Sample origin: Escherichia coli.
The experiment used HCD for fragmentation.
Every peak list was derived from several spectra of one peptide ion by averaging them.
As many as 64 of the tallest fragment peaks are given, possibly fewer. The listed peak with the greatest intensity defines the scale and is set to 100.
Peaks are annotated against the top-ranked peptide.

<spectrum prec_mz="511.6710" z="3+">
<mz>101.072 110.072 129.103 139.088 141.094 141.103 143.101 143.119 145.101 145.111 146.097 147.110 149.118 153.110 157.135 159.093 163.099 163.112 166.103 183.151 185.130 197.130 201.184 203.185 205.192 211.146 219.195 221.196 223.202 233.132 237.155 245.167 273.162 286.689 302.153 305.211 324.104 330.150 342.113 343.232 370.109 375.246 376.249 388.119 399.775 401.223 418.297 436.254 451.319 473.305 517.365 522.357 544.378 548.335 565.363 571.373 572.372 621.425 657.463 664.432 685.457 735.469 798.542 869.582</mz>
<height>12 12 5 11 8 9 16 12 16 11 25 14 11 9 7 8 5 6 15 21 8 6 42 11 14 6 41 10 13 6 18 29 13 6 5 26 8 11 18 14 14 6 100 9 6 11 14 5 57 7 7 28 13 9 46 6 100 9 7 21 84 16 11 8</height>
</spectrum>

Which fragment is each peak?
b3 at 572.372, b1 at 376.249, b4 at 685.457, y1 at 451.319, y2 at 565.363, tag ion at 305.211, y3 at 664.432, y4 at 735.469, a3 at 544.378, b5 at 798.542, y2-NH3 at 548.335, LA internal at 185.130, b6 at 869.582, a4 at 657.463, LA-CO internal at 157.135, b2 at 473.305, PV internal at 197.130

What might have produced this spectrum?
- (+304.21)-APVILAVNK(+304.21): almost certain

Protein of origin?
GTPase Era (era, P06616), residues 117 to 125.

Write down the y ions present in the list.
y1, y2, y3 and y4.

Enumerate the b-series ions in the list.
b1, b2, b3, b4, b5 and b6.

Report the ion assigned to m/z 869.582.
m/z: 869.582 | Ion: b6 | Description: the first 6 residues (APVILA), charge 1+